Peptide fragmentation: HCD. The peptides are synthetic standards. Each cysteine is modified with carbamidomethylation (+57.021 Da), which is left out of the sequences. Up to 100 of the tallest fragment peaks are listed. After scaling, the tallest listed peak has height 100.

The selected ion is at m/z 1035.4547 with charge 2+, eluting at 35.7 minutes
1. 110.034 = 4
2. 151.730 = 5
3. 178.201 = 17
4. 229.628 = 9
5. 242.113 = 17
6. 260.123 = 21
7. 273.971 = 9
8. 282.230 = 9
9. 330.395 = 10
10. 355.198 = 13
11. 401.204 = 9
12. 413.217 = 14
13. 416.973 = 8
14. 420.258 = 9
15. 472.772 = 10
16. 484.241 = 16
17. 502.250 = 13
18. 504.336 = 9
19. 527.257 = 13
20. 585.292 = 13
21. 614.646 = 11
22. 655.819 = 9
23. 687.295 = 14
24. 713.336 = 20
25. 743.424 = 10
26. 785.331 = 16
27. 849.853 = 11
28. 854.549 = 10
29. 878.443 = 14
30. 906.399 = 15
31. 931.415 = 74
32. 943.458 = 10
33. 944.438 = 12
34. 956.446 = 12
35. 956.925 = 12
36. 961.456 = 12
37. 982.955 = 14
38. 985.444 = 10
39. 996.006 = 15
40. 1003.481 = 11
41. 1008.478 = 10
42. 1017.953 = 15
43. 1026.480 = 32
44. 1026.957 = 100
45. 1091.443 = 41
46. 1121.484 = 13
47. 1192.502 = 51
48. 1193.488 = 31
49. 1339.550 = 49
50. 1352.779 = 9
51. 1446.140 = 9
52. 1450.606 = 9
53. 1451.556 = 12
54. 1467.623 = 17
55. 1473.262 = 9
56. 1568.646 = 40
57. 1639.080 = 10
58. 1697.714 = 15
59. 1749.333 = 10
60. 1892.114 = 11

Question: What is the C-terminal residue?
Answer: Residue: lysine (K).

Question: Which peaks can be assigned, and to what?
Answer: y3 +HEK (413.22) | y4 +N (527.26) | y5 +C (687.30) | y7 +PF (931.42) | y8 +C (1091.44) | y9 +T (1192.50) | y10 +F (1339.55) | y11 +Q (1467.62) | y12 +T (1568.65) | y13 +E (1697.71) | b3 +TGT (260.12) | b5 +LE (502.25) | b8 +TQF (878.44) | y11-NH3 (1450.61) | b3-H2O (242.11) | b4-H2O (355.20) | b5-H2O (484.24) | b6-H2O (585.29) | b7-H2O (713.34) | b9-H2O (961.46) | b10-H2O (1121.48) | parent-NH3(2+) (1026.96) | GTLE internal (401.20)

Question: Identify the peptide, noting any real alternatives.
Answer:
#1 TGTLETQFTCPFCNHEK: 0.99

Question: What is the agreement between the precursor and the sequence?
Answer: The expected m/z is 1035.4564, making the error -1.6 ppm.

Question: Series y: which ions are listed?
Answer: y3, y4, y5, y7, y8, y9, y10, y11, y12 and y13.

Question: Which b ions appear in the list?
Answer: b3, b5 and b8.

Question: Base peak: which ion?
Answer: That's parent-NH3(2+) at m/z 1026.957, in other words the whole peptide after loss of ammonia.